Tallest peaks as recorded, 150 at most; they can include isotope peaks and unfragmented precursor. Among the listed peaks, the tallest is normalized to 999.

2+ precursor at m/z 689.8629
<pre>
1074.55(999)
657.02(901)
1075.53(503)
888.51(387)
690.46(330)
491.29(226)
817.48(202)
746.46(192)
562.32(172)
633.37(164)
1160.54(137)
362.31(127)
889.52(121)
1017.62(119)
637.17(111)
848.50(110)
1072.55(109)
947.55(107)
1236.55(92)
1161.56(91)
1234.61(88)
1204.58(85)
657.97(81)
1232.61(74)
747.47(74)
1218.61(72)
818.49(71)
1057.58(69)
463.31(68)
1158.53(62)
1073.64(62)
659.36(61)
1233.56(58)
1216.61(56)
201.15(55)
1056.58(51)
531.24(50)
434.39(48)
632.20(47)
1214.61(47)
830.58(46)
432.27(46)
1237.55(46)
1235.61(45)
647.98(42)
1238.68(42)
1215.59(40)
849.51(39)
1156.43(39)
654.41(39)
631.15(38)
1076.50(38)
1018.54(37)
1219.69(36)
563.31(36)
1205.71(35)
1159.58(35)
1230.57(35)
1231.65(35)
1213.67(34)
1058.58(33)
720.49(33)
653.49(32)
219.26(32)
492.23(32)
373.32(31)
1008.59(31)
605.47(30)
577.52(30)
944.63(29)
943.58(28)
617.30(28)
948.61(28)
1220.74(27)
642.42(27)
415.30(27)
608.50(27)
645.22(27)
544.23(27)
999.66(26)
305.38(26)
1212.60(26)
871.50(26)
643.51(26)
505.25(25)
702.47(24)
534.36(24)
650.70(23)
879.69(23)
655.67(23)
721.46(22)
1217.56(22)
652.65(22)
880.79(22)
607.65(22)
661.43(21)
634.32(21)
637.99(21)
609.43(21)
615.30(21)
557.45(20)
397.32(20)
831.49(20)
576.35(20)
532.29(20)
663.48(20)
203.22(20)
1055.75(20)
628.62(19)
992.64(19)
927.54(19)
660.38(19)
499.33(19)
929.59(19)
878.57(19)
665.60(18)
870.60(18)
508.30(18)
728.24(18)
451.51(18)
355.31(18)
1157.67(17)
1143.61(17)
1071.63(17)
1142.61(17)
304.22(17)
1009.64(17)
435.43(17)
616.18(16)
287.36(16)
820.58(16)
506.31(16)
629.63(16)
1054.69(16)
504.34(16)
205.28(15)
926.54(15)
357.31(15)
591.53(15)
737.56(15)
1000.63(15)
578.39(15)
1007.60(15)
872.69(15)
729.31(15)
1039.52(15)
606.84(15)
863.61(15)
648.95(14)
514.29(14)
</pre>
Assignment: (itraq8)-GEAASQVQER 99%
Molecular formula: C49[13C]7H95N18[15N]O21 | Theoretical neutral mass: 1377.7155 Da | Precursor error: -3.1 ppm | Matched intensity: 32% | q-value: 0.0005 | Residues the ladder does not order: Q8-E9
Annotated peaks:
432.27: y3
531.24: y4
659.36: y5
746.46: y6
817.48: y7
888.51: y8
1017.62: y9
362.31: b1
491.29: b2
562.32: b3
633.37: b4
720.49: b5
848.50: b6
947.55: b7
1204.58: b9
871.50: y8-NH3
615.30: b4-H2O
702.47: b5-H2O
1057.58: b8-H2O
463.31: a2
534.36: a3
605.47: a4
492.23: b2 isotope
532.29: y4 isotope
563.31: b3 isotope
634.32: b4 isotope
660.38: y5 isotope
747.47: y6 isotope
818.49: y7 isotope
849.51: b6 isotope
872.69: y8-NH3 isotope
889.52: y8 isotope
948.61: b7 isotope
1018.54: y9 isotope
1205.71: b9 isotope

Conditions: In terms of species, the sample is from Rattus rattus. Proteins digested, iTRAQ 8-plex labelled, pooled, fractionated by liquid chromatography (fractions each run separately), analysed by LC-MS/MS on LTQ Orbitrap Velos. Experimental condition: material: INS-1E insulinoma cells; strain: INS-1E. The protein sample was treated with trypsin for digestion. These are CID spectra acquired on LTQ Orbitrap Velos. Fragments were measured at unit resolution, so match them within 0.5 m/z.